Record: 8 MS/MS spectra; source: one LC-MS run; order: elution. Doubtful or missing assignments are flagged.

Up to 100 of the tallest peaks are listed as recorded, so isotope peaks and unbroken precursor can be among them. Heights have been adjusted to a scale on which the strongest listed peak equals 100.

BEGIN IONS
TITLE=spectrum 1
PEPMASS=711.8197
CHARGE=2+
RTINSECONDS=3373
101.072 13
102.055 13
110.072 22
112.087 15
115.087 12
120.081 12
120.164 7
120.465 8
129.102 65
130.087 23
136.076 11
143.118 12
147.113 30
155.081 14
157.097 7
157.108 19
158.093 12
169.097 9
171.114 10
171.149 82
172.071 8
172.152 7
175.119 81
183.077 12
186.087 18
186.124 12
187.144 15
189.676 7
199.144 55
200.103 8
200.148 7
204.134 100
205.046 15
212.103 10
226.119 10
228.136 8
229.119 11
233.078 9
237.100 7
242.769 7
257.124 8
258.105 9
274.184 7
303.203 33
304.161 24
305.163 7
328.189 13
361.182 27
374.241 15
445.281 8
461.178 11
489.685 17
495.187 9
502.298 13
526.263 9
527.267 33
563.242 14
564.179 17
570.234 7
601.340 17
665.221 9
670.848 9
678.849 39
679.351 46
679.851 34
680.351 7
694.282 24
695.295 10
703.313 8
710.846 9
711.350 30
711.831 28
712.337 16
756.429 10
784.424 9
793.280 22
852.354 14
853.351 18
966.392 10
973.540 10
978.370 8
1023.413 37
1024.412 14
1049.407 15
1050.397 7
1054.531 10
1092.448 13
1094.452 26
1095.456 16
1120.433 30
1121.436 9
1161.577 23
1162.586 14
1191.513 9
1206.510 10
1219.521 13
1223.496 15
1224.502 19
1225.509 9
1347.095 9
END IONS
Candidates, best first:
  M[+15.9949]MTSD[-18.0106]TQQGAAVGK - 70%
  M[+15.9949]MTSDT[-18.0106]QQGAAVGK - 10%
  M[+15.9949]MT[-18.0106]SDTQQGAAVGK - 5%
  another sequence or form - 15%
From protein: Receptor family ligand-binding protein (L490_1822, A0ABR4RCL6)
Marked peaks (first sequence): 147.113 -> y1; 204.134 -> y2; 303.203 -> y3; 374.241 -> y4; 445.281 -> y5; 502.298 -> y6; 564.179 -> b5; 665.221 -> b6; 793.280 -> b7; 978.370 -> b9; 1049.407 -> b10; 1120.433 -> b11; 1219.521 -> b12; 129.102 -> y1-H2O; 130.087 -> y1-NH3; 186.124 -> y2-H2O; 1092.448 -> a11; 1191.513 -> a12; 703.313 -> precursor-NH3++; 200.103 -> int(GAA); 228.136 -> int(AVG); 257.124 -> int(QGA); 101.072 -> imm Q; 1121.436 -> b11 isotope
Another precursor seems to contribute: VVEAGNGTMSDADR/2 at m/z 711.32, with 175.119 -> y1; 199.144 -> b2; 328.189 -> b3; 361.182 -> y3; 563.242 -> y5; 694.282 -> y6; 852.354 -> y8; 966.392 -> y9; 1023.413 -> y10; 1094.452 -> y11; 1223.496 -> y12

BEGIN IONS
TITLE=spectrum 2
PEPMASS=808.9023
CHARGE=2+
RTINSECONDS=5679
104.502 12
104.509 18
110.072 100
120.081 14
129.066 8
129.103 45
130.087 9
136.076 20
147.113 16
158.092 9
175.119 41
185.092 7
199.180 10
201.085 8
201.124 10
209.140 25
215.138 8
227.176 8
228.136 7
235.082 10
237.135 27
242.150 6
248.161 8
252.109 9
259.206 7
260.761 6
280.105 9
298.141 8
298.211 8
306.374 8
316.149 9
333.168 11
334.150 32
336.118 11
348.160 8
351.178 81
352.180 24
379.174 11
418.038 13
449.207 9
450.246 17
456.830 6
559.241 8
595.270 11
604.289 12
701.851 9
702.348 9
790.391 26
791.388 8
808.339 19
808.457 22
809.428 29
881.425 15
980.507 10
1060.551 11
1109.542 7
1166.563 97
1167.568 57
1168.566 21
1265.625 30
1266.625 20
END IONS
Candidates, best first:
  VNHVGEVC[+57.0215]AQALYR picked at isotope +1 - 99%
Bond coverage: 7 of 13 | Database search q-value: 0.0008 | From protein: 3-demethoxyubiquinol 3-hydroxylase (coq7, Q7WP11)
Marked peaks: 175.119 -> y1; 881.425 -> y7; 980.507 -> y8; 1109.542 -> y9; 1166.563 -> y10; 1265.625 -> y11; 701.851 -> y12++; 351.178 -> b3; 450.246 -> b4; 158.092 -> y1-NH3; 333.168 -> b3-H2O; 334.150 -> b3-NH3; 209.140 -> int(HV-CO); 237.135 -> int(HV); 252.109 -> int(NH); 110.072 -> imm H; 136.076 -> imm Y; 352.180 -> b3 isotope; 702.348 -> y12++ isotope; 1167.568 -> y10 isotope; 1168.566 -> y10 2nd isotope; 1266.625 -> y11 isotope

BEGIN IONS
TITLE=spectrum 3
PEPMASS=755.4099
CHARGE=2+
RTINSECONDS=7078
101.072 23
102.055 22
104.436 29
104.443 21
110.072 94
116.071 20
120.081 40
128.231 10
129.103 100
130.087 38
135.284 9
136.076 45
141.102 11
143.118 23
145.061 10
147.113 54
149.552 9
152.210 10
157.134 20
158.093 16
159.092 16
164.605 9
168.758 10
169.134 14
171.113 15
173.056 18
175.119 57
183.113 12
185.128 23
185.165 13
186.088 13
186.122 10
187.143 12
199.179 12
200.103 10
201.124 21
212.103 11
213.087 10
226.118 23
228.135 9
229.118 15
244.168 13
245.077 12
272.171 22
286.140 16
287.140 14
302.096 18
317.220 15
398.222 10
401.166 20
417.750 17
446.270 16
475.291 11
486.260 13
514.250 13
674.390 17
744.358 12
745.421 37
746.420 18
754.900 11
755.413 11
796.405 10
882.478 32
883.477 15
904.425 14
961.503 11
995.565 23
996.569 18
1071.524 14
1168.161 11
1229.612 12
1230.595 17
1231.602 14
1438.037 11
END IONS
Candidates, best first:
  IGDEVLHAAQGTGLK picked at isotope +1 - 99%
Bond coverage: 9 of 14 | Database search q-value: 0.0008 | From protein: Glycosyltransferase, group 1 family protein (L490_4993, A0ABR4RJB8)
Marked peaks: 147.113 -> y1; 317.220 -> y3; 475.291 -> y5; 674.390 -> y7; 745.421 -> y8; 882.478 -> y9; 995.565 -> y10; 171.113 -> b2; 286.140 -> b3; 514.250 -> b5; 129.103 -> y1-H2O; 130.087 -> y1-NH3; 143.118 -> a2; 486.260 -> a5; 401.166 -> int(GDEV); 101.072 -> imm Q; 102.055 -> imm E; 110.072 -> imm H; 746.420 -> y8 isotope; 883.477 -> y9 isotope; 996.569 -> y10 isotope

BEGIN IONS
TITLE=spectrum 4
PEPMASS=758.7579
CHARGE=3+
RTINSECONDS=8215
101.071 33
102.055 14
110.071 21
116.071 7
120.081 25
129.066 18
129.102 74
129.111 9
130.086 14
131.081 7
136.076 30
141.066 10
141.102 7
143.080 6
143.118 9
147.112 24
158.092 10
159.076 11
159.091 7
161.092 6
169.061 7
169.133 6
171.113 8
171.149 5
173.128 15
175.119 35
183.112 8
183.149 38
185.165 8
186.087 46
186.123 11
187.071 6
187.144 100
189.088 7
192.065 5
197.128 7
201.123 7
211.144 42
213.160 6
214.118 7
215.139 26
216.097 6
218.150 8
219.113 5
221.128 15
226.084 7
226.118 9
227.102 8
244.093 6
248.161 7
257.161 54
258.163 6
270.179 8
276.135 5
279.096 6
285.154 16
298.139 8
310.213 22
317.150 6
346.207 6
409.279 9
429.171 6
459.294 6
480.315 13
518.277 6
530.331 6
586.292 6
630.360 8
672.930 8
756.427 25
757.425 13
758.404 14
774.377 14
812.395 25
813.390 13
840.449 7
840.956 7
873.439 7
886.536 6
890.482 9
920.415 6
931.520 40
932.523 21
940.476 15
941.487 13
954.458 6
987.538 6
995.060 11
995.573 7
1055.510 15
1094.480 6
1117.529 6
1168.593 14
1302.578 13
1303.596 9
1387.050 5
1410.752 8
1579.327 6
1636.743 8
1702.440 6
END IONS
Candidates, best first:
  AGGVPLVVAVNKIDKPEANPER picked at isotope +1 - 98%
Bond coverage: 11 of 21 | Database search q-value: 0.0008 | From protein: Translation initiation factor IF-2 (infB, Q7WHG2)
Marked peaks: 175.119 -> y1; 586.292 -> y5; 812.395 -> y7; 940.476 -> y8; 1055.510 -> y9; 1168.593 -> y10; 1410.752 -> y12; 840.449 -> y15++; 995.060 -> y18++; 129.066 -> b2; 186.087 -> b3; 285.154 -> b4; 101.071 -> a2; 158.092 -> a3; 257.161 -> a4; 102.055 -> imm E; 258.163 -> a4 isotope; 840.956 -> y15++ isotope; 941.487 -> y8 isotope

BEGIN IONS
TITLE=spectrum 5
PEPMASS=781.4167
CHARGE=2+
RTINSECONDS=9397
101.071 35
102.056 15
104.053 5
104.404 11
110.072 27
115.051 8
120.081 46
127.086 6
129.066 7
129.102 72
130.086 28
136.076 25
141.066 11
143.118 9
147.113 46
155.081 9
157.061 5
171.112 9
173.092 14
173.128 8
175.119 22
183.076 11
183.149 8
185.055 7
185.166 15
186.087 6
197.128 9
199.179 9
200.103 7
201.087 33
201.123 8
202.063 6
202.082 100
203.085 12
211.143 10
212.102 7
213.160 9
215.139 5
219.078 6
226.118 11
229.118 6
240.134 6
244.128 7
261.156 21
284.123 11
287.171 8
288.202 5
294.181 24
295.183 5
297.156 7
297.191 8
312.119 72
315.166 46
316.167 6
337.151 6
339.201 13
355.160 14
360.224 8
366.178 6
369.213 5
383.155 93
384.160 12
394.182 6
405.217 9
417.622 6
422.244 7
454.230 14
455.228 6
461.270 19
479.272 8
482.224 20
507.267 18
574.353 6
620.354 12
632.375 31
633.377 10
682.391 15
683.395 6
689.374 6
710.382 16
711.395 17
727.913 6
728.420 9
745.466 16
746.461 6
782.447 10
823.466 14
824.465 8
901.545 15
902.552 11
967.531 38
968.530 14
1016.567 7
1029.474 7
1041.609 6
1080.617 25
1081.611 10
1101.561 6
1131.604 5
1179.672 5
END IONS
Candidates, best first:
  EAE[-18.0106]AVLGQAHITVNK - 85%
  another sequence or form - 15%
Bond coverage: 10 of 14 | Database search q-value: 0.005 | From protein: Serine hydroxymethyltransferase 2 (glyA2, Q7WFD2)
Marked peaks: 147.113 -> y1; 261.156 -> y2; 360.224 -> y3; 461.270 -> y4; 574.353 -> y5; 967.531 -> y9; 1080.617 -> y10; 201.087 -> b2; 312.119 -> b3; 383.155 -> b4; 482.224 -> b5; 1101.561 -> b11; 129.102 -> y1-H2O; 130.086 -> y1-NH3; 244.128 -> y2-NH3; 183.076 -> b2-H2O; 102.056 -> a1; 173.092 -> a2; 284.123 -> a3; 355.160 -> a4; 454.230 -> a5; 297.156 -> int(TVN-H2O); 315.166 -> int(TVN); 394.182 -> int(GQAH); 101.071 -> imm Q; 110.072 -> imm H; 316.167 -> int(TVN) isotope; 384.160 -> b4 isotope; 968.530 -> y9 isotope; 1081.611 -> y10 isotope

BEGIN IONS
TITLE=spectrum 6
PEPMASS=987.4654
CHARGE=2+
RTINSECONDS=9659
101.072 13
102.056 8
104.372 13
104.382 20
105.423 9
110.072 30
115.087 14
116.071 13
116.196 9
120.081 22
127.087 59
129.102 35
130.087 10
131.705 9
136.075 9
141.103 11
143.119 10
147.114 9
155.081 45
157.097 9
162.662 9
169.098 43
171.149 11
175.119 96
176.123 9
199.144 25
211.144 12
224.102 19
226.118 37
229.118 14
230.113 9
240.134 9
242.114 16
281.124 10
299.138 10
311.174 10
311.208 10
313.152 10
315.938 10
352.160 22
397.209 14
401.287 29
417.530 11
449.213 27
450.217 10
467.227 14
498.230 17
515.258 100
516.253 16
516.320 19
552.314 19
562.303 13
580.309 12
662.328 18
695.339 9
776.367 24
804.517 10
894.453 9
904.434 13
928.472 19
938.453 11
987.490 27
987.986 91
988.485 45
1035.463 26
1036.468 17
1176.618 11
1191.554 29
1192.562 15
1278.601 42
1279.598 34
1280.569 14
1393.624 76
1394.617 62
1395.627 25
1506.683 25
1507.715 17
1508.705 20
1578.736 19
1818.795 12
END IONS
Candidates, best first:
  GPSGPAIDSGVMQNFPQDR picked at isotope +1 - 99%
Bond coverage: 13 of 18 | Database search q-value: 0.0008 | From protein: Protein-export membrane protein SecG (secG, A0ABR4RMC1)
Marked peaks: 175.119 -> y1; 515.258 -> y4; 662.328 -> y5; 776.367 -> y6; 904.434 -> y7; 1035.463 -> y8; 1191.554 -> y10; 1278.601 -> y11; 1393.624 -> y12; 1506.683 -> y13; 155.081 -> b2; 242.114 -> b3; 299.138 -> b4; 467.227 -> b6; 580.309 -> b7; 695.339 -> b8; 938.453 -> b11; 498.230 -> y4-NH3; 224.102 -> b3-H2O; 281.124 -> b4-H2O; 449.213 -> b6-H2O; 562.303 -> b7-H2O; 127.087 -> a2; 552.314 -> a7; 129.102 -> int(GV-CO); 141.103 -> int(PA-CO); 157.097 -> int(GV); 169.098 -> int(PA); 226.118 -> int(PQ); 229.118 -> int(ID); 313.152 -> int(SGPA); 397.209 -> int(PAID); 101.072 -> imm Q; 120.081 -> imm F; 176.123 -> y1 isotope; 450.217 -> b6-H2O isotope; 1036.468 -> y8 isotope; 1192.562 -> y10 isotope; 1279.598 -> y11 isotope; 1394.617 -> y12 isotope; 1395.627 -> y12 2nd isotope

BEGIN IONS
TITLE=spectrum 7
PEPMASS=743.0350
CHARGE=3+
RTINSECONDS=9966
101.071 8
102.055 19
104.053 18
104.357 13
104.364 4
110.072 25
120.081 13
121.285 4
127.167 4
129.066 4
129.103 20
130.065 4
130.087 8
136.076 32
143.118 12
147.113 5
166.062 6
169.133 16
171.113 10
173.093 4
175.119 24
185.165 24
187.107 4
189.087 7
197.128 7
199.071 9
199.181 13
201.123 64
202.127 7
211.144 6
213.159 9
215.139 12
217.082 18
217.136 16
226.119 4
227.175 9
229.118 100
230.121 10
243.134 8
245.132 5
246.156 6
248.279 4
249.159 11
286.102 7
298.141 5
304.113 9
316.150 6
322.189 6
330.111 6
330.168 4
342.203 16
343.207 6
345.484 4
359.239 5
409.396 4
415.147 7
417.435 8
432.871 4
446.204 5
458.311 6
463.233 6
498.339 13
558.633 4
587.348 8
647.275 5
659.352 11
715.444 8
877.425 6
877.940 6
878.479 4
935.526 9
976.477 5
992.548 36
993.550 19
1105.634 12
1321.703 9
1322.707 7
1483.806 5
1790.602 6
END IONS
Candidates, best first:
  VEIMSESESELGGYKEVIAR picked at isotope +1 - 99%
Bond coverage: 13 of 19 | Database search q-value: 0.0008 | From protein: Peptide chain release factor 1 (prfA, Q7WQE9)
Marked peaks: 175.119 -> y1; 246.156 -> y2; 359.239 -> y3; 458.311 -> y4; 587.348 -> y5; 715.444 -> y6; 935.526 -> y8; 992.548 -> y9; 1105.634 -> y10; 1321.703 -> y12; 877.425 -> y16++; 229.118 -> b2; 342.203 -> b3; 201.123 -> a2; 143.118 -> int(LG-CO); 171.113 -> int(LG); 185.165 -> int(VI-CO); 189.087 -> int(SE-CO); 199.071 -> int(SE-H2O); 213.159 -> int(VI); 215.139 -> int(EI-CO); 217.082 -> int(SE); 217.136 -> int(IM-CO); 243.134 -> int(EI); 245.132 -> int(IM); 286.102 -> int(SES-H2O); 304.113 -> int(SES); 102.055 -> imm E; 104.053 -> imm M; 136.076 -> imm Y; 202.127 -> a2 isotope; 230.121 -> b2 isotope; 343.207 -> b3 isotope; 993.550 -> y9 isotope; 1322.707 -> y12 isotope

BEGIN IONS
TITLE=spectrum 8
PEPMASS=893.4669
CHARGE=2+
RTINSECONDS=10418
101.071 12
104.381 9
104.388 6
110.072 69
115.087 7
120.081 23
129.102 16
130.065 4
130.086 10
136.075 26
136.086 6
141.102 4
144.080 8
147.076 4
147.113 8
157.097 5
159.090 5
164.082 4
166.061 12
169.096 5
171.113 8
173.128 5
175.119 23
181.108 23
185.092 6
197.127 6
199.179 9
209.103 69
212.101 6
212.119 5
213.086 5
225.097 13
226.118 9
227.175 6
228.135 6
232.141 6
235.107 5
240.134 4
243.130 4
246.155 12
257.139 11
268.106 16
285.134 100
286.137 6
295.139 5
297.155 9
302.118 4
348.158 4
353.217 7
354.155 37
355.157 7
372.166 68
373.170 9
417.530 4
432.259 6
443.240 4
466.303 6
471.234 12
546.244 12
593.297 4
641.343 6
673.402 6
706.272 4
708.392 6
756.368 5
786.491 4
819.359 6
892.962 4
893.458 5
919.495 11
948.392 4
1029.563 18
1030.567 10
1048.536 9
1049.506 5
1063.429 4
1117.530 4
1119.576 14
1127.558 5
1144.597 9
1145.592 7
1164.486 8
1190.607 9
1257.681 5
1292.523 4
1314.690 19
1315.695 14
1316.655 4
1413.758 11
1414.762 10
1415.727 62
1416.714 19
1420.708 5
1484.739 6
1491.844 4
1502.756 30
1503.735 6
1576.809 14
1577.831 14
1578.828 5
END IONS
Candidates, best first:
  HAYVGLDGGEIGAISLGR picked at isotope +1 - 99%
Bond coverage: 11 of 17 | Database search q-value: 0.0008 | From protein: Gram-negative porin (L490_4375, A0ABR4RQ63)
Marked peaks: 175.119 -> y1; 232.141 -> y2; 432.259 -> y4; 673.402 -> y7; 786.491 -> y8; 1029.563 -> y11; 1144.597 -> y12; 1257.681 -> y13; 1314.690 -> y14; 1413.758 -> y15; 1576.809 -> y16; 209.103 -> b2; 372.166 -> b3; 471.234 -> b4; 641.343 -> b6; 756.368 -> b7; 1127.558 -> y12-NH3; 354.155 -> b3-H2O; 181.108 -> a2; 443.240 -> a4; 892.962 -> precursor++; 110.072 -> imm H; 136.075 -> imm Y; 355.157 -> b3-H2O isotope; 373.170 -> b3 isotope; 893.458 -> precursor++ isotope; 1030.567 -> y11 isotope; 1145.592 -> y12 isotope; 1315.695 -> y14 isotope; 1414.762 -> y15 isotope

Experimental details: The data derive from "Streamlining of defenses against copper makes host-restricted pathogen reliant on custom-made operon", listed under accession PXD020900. This one is from Bordetella bronchiseptica. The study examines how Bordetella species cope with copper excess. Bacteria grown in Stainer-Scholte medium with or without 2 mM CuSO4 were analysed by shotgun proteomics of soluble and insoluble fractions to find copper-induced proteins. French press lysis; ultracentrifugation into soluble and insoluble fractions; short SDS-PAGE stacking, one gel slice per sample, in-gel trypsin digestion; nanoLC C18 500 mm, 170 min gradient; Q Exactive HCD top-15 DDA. Sample conditions: material: cells; medium: Stainer-Scholte medium. Peptides were produced with trypsin as the protease. Spectrometer: Q Exactive.